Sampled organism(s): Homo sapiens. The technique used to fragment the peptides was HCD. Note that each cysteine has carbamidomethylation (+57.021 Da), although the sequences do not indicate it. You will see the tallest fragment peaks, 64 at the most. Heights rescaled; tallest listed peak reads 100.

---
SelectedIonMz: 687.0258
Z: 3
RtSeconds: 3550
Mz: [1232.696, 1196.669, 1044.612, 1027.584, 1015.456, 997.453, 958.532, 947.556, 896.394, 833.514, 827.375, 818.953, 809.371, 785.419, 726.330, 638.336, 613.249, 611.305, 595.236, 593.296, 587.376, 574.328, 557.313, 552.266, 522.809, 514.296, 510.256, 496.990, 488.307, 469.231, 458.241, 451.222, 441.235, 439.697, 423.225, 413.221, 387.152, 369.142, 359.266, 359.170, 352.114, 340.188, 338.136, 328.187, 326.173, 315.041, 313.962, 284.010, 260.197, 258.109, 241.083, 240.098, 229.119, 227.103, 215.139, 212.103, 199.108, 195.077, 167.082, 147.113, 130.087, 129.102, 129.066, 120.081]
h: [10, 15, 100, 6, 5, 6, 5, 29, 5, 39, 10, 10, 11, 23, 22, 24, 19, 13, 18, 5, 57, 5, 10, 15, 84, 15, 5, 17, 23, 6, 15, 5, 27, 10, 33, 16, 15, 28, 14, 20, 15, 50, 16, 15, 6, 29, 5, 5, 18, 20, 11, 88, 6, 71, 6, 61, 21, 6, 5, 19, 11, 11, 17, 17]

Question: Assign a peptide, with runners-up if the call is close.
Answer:
- EQEPELTSTPNFVVEVIK (near certain)

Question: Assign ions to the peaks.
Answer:
147.113	y1
260.197	y2
359.266	y3
488.307	y4
587.376	y5
833.514	y7
947.556	y8
1044.612	y9
522.809	y9 2+
1232.696	y11
258.109	b2
387.152	b3
613.249	b5
726.330	b6
827.375	b7
1015.456	b9
129.102	y1-H2O
130.087	y1-NH3
1027.584	y9-NH3
514.296	y9-NH3 2+
240.098	b2-H2O
241.083	b2-NH3
369.142	b3-H2O
595.236	b5-H2O
809.371	b7-H2O
896.394	b8-H2O
997.453	b9-H2O
199.108	int. TP
212.103	int. PN
215.139	int. LT
227.103	int. EP
229.119	int. VE
328.187	int. VVE
340.188	int. PEL
359.170	int. PNF
441.235	int. PELT
458.241	int. PNFV
469.231	int. EPEL
120.081	immonium F

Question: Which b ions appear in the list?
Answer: b2, b3, b5, b6, b7 and b9.

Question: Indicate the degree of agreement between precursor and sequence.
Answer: From the calculated m/z, 687.0246, an error of +1.7 ppm follows.

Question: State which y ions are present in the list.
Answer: y1, y2, y3, y4, y5, y7, y8, y9 and y11.

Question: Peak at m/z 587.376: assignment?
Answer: The m/z 587.376 peak is y5, meaning the last 5 residues (VEVIK), charge 1+.